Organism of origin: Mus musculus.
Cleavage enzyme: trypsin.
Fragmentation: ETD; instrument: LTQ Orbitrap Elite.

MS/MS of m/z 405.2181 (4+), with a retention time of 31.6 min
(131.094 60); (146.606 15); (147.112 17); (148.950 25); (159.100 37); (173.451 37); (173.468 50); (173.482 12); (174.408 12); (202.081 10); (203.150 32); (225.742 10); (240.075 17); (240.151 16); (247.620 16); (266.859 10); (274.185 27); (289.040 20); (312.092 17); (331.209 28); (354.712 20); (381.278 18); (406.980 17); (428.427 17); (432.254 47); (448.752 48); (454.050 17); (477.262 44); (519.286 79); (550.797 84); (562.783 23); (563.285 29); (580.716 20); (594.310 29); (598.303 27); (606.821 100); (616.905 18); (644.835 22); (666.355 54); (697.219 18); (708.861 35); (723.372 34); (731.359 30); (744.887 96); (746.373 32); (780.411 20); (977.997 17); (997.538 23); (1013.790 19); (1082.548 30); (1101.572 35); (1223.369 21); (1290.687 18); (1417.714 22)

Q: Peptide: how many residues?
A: Length: 17 residues.

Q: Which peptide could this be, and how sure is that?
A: KGAGTSFGTSSAPPPKK
Probability correct: 99%

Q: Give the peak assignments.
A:
131.094 → z1
147.112 → y1
203.150 → c2
274.185 → c3
331.209 → c4
354.712 → z7 2+
432.254 → c5
448.752 → z9 2+
477.262 → z10 2+
519.286 → c6
550.797 → z11 2+
594.310 → z12 2+
644.835 → z13 2+
666.355 → c7
708.861 → z15 2+
723.372 → c8
744.887 → c16 2+

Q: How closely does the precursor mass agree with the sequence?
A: The computed m/z is 405.2203; the error is therefore -5.5 ppm.

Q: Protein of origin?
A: 5-hydroxytryptamine receptor 1A (Htr1a, Q64264), residues 236 to 252.